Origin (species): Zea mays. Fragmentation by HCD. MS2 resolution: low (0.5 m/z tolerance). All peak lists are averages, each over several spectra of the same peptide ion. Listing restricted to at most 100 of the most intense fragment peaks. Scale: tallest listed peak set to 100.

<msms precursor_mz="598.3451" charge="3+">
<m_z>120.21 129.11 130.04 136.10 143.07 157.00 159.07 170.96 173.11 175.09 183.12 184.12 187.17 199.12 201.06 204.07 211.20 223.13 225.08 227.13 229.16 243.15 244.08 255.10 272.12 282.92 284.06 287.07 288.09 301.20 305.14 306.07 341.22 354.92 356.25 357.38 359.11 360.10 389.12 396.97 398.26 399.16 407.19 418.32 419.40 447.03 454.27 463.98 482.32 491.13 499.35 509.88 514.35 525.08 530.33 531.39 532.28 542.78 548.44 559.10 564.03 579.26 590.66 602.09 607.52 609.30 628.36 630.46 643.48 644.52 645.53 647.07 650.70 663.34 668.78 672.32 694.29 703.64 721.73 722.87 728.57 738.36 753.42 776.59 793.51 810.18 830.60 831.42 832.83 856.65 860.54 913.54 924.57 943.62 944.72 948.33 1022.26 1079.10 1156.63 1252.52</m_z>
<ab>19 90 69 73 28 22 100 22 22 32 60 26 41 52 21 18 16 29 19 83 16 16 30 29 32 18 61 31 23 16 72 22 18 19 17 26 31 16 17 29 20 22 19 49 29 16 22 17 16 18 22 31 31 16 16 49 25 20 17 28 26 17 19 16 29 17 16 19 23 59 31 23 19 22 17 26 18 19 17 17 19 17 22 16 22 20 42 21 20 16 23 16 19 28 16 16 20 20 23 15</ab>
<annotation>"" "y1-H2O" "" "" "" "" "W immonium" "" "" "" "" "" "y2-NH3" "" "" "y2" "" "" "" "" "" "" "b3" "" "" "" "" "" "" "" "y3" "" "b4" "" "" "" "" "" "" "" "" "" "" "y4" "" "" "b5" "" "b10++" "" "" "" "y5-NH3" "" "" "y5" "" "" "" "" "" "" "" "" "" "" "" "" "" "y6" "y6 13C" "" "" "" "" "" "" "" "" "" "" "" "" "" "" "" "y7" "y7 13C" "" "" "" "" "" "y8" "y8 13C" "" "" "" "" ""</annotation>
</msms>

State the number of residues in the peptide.
Its length is 17 residues.

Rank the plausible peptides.
1. GGEPLPEGLLWLLLTGK (99%)

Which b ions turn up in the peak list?
b3, b4, b5 and b10.

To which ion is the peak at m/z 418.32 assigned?
Identity of m/z 418.32: y4 - the last 4 residues (LTGK), charge 1+.